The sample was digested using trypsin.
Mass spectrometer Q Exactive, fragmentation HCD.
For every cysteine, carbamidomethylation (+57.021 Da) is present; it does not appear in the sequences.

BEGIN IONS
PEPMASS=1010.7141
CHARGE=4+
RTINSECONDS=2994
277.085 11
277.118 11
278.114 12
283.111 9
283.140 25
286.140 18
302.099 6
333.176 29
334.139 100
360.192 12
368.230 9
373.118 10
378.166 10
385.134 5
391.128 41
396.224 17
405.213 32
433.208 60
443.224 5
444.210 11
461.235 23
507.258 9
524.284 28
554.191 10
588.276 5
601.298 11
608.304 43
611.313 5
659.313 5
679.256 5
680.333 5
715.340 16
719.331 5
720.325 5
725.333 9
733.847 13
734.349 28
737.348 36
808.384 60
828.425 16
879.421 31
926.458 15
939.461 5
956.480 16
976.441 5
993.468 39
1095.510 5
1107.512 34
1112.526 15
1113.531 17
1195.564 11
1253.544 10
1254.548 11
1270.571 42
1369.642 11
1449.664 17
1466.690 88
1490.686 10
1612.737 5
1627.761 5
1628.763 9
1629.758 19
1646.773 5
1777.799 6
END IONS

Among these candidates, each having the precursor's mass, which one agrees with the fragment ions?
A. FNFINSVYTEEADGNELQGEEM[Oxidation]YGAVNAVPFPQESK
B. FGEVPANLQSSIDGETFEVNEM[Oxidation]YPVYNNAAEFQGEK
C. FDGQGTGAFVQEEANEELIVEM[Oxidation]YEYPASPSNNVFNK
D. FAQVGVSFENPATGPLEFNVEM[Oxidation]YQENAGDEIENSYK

B fits best.

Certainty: near certain, 99%
Assigned peaks:
y(3): 333.18
y(4): 461.24
y(5): 608.30
y(6): 737.35
y(7): 808.38
y(8): 879.42
y(9): 993.47
y(10): 1107.51
y(11): 1270.57
y(12): 1369.64
y(13): 1466.69
y(13)^2+: 733.85
y(14): 1629.76
b(3): 334.14
b(4): 433.21
b(6): 601.30
b(7): 715.34
b(8): 828.43
b(9): 956.48
y(4)-18: 443.22
y(4)-17: 444.21
y(6)-18: 719.33
y(6)-17: 720.33
y(9)-17: 976.44
y(11)-17: 1253.54
y(13)-17: 1449.66
y(13)-17^2+: 725.33
y(14)-17: 1612.74
b(9)-17: 939.46
b(11)-17: 1113.53
b(16)-18: 1627.76
a(4): 405.21
internal-EM[Oxidation]: 277.09
internal-FE: 277.12
internal-YN: 278.11
internal-PAN: 283.14
internal-GEV: 286.14
internal-DGE: 302.10
internal-YPV: 360.19
internal-NEM[Oxidation]-18: 373.12
internal-ETF: 378.17
internal-NEM[Oxidation]: 391.13
internal-PANL: 396.22
internal-PANLQ: 524.28
internal-NEM[Oxidation]Y: 554.19
internal-PVYNN: 588.28
internal-PANLQS: 611.31
internal-PVYNNA: 659.31
y(11)-17 M+1: 1254.55